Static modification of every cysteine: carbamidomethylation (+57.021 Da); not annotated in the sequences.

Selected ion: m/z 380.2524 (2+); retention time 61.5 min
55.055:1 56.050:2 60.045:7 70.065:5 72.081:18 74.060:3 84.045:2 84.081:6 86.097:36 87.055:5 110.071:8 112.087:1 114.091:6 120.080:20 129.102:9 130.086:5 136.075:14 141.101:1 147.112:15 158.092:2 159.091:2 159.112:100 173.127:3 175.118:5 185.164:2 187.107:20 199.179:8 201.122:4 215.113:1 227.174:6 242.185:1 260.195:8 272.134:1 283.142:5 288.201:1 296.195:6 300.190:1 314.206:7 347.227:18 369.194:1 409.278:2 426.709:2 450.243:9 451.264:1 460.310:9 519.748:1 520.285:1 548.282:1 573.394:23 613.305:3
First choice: SVLISLK [95%]; alternatively SVLLSLK [5%]
I/L variants: identical fragment masses.
Mods: none; Matched intensity: 74%; Bonds covered: 5 of 6; Neutral mass: 758.490 Da; Residues whose order the peaks leave open: S1-V2
Marked peaks (best match): a1 (60.05); imm. V (72.08); imm. K-NH3 (84.08); imm. L/I (86.10); y1-H2O (129.10); y1-NH3 (130.09); y1 (147.11); a2 (159.11); int(IS-CO) (173.13); b2 (187.11); int(LI-CO) (199.18); int(IS) (201.12); int(LI) (227.17); y2-H2O (242.19); y2 (260.20); int(LIS-H2O) (296.20); b3 (300.19); int(LIS) (314.21); y3 (347.23); y4 (460.31); y5 (573.39)

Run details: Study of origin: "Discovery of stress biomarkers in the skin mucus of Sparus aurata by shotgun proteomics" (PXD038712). The sample under study is from Sparus aurata. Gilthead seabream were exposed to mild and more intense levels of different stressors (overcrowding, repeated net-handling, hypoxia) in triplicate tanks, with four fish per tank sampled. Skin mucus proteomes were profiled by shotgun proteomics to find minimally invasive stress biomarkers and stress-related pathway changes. The sample: material: skin mucus; treatment: hypoxia. The enzyme used for digestion was trypsin. The spectra were recorded on Q Exactive.